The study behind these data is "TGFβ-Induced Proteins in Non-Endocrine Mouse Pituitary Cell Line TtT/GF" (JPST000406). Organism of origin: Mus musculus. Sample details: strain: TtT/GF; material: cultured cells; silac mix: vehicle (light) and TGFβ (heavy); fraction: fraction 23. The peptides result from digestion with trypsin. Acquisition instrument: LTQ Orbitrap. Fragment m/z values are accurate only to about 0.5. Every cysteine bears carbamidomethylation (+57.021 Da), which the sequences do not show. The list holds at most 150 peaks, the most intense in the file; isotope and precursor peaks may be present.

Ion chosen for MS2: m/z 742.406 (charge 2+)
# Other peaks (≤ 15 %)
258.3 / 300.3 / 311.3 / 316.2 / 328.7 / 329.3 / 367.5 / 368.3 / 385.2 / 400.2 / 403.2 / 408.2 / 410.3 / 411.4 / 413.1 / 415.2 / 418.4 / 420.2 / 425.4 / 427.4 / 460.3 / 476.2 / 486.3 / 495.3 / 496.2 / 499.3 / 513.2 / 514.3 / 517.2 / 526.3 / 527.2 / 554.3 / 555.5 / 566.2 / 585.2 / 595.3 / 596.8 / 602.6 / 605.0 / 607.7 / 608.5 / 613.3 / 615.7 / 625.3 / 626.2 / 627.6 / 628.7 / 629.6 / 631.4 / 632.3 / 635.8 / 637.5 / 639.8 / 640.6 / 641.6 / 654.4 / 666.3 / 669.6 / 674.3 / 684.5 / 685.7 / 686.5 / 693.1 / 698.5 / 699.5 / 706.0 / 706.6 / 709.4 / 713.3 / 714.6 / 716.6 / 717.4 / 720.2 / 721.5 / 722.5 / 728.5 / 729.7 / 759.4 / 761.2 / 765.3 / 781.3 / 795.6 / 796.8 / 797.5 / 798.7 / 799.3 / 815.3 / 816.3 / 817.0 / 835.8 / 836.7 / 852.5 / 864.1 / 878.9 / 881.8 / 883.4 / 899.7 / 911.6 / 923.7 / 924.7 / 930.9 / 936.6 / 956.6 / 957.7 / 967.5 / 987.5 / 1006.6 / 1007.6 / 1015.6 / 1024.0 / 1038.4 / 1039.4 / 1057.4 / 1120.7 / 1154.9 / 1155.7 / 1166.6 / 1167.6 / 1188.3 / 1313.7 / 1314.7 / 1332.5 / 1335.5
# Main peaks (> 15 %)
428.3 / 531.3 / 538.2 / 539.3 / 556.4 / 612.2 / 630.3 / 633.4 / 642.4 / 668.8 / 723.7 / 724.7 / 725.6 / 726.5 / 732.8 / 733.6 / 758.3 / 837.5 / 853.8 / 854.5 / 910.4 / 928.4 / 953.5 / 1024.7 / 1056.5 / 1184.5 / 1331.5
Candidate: LSQMAVQGLQQFK(+6)
Certainty: 99%
Modified residues: a heavy SILAC label on K13; Formula: C59[13C]6H108N18O19S; Calculated mass: 1482.7960 Da; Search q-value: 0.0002; Species: Mus musculus; Measured neutral mass: 1482.797 Da
Matched peaks:
| m/z | ion |
|---|---|
| 300.3 | y2 |
| 428.3 | y3 |
| 556.4 | y4 |
| 726.5 | y6 |
| 854.5 | y7 |
| 953.5 | y8 |
| 1024.7 | y9 |
| 1155.7 | y10 |
| 642.4 | y11²⁺ |
| 460.3 | b4 |
| 531.3 | b5 |
| 630.3 | b6 |
| 758.3 | b7 |
| 815.3 | b8 |
| 928.4 | b9 |
| 1056.5 | b10 |
| 1184.5 | b11 |
| 1331.5 | b12 |
| 410.3 | y3-H2O |
| 538.2 | y4-H2O |
| 539.3 | y4-NH3 |
| 837.5 | y7-NH3 |
| 513.2 | b5-H2O |
| 612.2 | b6-H2O |
| 797.5 | b8-H2O |
| 910.4 | b9-H2O |
| 1166.6 | b11-H2O |
| 1167.6 | b11-NH3 |
| 1313.7 | b12-H2O |
| 733.6 | parent-H2O²⁺ |
| 631.4 | b6 13C |
| 759.4 | b7 13C |
| 816.3 | b8 13C |
| 1057.4 | b10 13C |
| 1332.5 | b12 13C |